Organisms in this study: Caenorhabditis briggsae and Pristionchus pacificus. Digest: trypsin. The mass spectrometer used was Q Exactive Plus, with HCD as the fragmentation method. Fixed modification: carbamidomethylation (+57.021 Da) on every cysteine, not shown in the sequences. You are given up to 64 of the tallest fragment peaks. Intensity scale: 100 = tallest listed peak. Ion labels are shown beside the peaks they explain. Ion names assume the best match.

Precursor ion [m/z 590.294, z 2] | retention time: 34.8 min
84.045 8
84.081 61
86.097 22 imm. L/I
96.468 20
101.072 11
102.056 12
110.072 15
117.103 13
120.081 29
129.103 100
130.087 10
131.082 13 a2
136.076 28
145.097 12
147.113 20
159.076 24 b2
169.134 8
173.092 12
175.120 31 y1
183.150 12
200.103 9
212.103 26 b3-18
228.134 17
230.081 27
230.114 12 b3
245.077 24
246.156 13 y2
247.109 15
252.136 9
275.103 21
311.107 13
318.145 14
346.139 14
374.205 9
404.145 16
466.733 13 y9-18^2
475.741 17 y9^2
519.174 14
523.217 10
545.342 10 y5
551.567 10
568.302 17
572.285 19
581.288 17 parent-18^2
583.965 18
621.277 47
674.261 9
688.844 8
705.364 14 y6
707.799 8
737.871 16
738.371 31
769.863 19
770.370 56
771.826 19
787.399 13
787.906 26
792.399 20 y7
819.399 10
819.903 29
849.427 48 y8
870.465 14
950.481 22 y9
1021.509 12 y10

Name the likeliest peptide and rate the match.
ASATGSCSLVAR [firm, 99%]

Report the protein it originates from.
Membrane transporter (WBGene00118091, A0A2A6CHB7, Pristionchus pacificus), residues 398 to 409.

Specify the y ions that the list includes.
y1, y2, y5, y6, y7, y8, y9 and y10.